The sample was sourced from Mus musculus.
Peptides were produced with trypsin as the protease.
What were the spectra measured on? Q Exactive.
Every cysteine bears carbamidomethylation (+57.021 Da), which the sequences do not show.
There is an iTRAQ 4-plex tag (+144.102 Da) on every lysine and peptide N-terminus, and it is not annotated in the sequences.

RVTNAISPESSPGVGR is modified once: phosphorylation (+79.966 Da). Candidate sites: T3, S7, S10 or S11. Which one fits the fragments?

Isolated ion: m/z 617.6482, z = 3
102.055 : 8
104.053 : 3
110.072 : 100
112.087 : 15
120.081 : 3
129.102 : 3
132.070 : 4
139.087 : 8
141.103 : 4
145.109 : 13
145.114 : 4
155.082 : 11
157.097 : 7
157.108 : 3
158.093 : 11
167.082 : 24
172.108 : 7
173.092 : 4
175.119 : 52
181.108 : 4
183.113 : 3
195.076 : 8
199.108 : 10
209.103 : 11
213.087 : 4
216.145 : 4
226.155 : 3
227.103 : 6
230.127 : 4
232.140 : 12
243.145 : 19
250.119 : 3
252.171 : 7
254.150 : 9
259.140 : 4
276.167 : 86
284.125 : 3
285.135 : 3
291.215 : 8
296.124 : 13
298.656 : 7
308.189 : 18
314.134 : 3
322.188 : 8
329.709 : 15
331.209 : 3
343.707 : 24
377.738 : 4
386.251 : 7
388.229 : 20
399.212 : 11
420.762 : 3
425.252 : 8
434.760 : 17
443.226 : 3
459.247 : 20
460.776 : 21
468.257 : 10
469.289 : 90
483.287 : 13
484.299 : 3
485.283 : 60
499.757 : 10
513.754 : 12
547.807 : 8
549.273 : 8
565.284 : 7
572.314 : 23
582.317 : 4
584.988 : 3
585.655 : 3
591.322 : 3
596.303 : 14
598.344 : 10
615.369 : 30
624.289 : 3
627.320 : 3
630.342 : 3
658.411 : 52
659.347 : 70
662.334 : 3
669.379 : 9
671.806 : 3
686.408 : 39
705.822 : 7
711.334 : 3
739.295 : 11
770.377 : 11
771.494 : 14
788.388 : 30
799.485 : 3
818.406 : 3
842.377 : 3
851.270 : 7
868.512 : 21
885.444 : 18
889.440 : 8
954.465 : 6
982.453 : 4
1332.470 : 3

The modification sits at S7, so the peptide is RVTNAIS[+79.9663]PESSPGVGR. y7+ at 659.347, y8+ at 788.388 and y9+ at 885.444 will fit S7 but will not fit S10. With the modification on S7 there is a fit to b5++ at 343.707, b4+ at 615.369 and b5+ at 686.408; with it on T3 there is not. S7 fits y6+ at 572.314, y7+ at 659.347 and y8+ at 788.388; the alternative, S11, fails to.

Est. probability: 99%
Identified fragments: 659.35 [y7+], 485.28 [y5+], 658.41 [a5+], 175.12 [y1+], 686.41 [b5+], 615.37 [b4+], 788.39 [y8+], 343.71 [b5++], 572.31 [y6+], 868.51 [b7-H3PO4+], 388.23 [y4+], 243.15 [y5++], 308.19 [b4++], 885.44 [y9+], 434.76 [b7-H3PO4++], 112.09 [imm(R-NH3)], 771.49 [a6+], 296.12 [internal PES-H2O], 483.29 [b8-H3PO4++], 145.11 [intact tag], 232.14 [y2+], 158.09 [y1-NH3+], 155.08 [internal PG], 770.38 [y8-H2O+], 199.11 [internal PE-CO], 468.26 [y5-NH3+], 598.34 [b4-NH3+], 254.15 [internal PGV], 669.38 [b5-NH3+], 102.06 [imm(E)], 547.81 [b9-H3PO4++], 157.10 [internal GV], 227.10 [internal PE], 954.47 [y10-H3PO4+], 484.30 [b3-NH3+], 314.13 [internal PES], 129.10 [internal GV-CO], 584.99 [prec-H3PO4+++], 443.23 [y9++], 157.11 [y1-H2O+], 331.21 [y3+], 591.32 [b10-H3PO4++], 799.49 [b6+]